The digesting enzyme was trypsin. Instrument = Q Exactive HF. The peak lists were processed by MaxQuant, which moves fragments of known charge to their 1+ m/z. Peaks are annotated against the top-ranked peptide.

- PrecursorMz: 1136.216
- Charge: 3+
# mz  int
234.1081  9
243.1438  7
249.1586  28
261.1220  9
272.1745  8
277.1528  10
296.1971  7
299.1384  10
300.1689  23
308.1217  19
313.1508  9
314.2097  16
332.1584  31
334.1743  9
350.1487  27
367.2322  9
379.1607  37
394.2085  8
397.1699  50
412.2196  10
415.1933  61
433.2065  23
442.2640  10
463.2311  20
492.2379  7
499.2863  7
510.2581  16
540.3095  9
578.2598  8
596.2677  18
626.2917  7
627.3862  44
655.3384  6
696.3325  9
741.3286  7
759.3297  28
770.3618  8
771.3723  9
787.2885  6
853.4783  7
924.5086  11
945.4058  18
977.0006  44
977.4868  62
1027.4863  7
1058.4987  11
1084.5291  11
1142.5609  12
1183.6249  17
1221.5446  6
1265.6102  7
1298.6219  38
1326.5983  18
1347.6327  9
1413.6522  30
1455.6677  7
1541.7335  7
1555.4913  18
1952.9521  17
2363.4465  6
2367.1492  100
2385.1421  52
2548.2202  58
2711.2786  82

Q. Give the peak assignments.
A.
y3	234.1081
internal GGK	243.1438
internal LY-CO	249.1586
internal PY	261.1220
internal WL-CO	272.1745
internal LY	277.1528
b3-H2O	296.1971
internal WL	300.1689
internal YGS	308.1217
internal PQS	313.1508
b3	314.2097
internal PYA	332.1584
internal LYG	334.1743
internal YW	350.1487
b4-H2O	367.2322
y4-H2O	379.1607
y4	397.1699
internal GKPE	412.2196
internal PYAT	433.2065
b5	442.2640
internal YWL	463.2311
y5-H2O	492.2379
b6	499.2863
y5	510.2581
internal PYATY	596.2677
internal YYWL	626.2917
b7	627.3862
y6	696.3325
internal PYATYY	759.3297
b15 2+	771.3723
b9	853.4783
b10	924.5086
b19 2+	977.0006
b11	1084.5291
b22 2+	1142.5609
b12	1183.6249
b24-H2O 2+	1265.6102
b13	1298.6219
b25-NH3 2+	1347.6327
b14	1413.6522
b15	1541.7335
b19	1952.9521
b23-H2O	2367.1492
b23	2385.1421
b24	2548.2202
b25	2711.2786

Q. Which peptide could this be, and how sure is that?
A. VITAGGKPEAC[Carbamidomethyl]VDDKPQSVPYATYYWLYGSA (confident)